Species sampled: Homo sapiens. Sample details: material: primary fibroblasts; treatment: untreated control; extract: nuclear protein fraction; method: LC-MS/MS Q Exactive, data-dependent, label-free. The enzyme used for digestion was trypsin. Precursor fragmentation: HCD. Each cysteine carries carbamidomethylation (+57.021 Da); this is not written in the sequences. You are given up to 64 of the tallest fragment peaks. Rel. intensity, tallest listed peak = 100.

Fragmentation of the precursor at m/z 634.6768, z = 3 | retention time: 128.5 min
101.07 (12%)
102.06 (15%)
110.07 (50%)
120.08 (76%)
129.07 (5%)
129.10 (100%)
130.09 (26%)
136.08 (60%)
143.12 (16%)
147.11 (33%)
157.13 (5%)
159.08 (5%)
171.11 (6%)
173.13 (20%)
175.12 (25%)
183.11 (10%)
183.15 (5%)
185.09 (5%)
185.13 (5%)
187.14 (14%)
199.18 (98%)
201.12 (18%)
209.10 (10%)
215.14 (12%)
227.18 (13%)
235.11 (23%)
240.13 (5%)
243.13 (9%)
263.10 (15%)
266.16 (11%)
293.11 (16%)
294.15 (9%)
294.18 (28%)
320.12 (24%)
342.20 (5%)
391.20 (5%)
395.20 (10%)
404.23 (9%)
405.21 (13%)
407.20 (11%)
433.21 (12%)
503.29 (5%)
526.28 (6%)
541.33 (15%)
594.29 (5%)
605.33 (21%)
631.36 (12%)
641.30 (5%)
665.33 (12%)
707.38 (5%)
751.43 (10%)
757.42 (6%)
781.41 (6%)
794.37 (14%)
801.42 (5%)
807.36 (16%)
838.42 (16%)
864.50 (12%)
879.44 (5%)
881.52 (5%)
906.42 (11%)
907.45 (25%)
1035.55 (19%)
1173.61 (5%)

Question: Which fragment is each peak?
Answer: y1 +K = 147.11; y2 +F = 294.18; y5 +GNE = 594.29; y6 +A = 665.33; y7 +E = 794.37; y8 +I = 907.45; y9 +K = 1035.55; y13²⁺ = 707.38; y15²⁺ +DF = 838.42; b2 +LI = 227.18; b3 +D = 342.20; y1-H2O = 129.10; y1-NH3 = 130.09; y3-H2O = 405.21; a2 = 199.18; int(AG-CO) = 101.07; int(AG) = 129.07; int(GI-CO) = 143.12; int(IA-CO) = 157.13; int(GI) = 171.11; int(IA) = 185.13; int(AH) = 209.10; int(IE-CO) = 215.14; int(DF-CO) = 235.11; int(IE) = 243.13; int(DF) = 263.10; int(HK) = 266.16; int(DFG) = 320.12; int(IDFG) = 433.21; immonium E = 102.06; immonium H = 110.07; immonium F = 120.08

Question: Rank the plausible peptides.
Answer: {"LIDFGIAHKIEAGNEFK": 0.99}

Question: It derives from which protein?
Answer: Death-associated protein kinase 3 (DAPK3, O43293), residues 159 to 175.

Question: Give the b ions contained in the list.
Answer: b2 and b3.

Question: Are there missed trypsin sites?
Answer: Cleavage did not occur after K9; the total is 1.

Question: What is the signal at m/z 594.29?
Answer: m/z 594.29 = y5; the last 5 residues (GNEFK), charge 1+.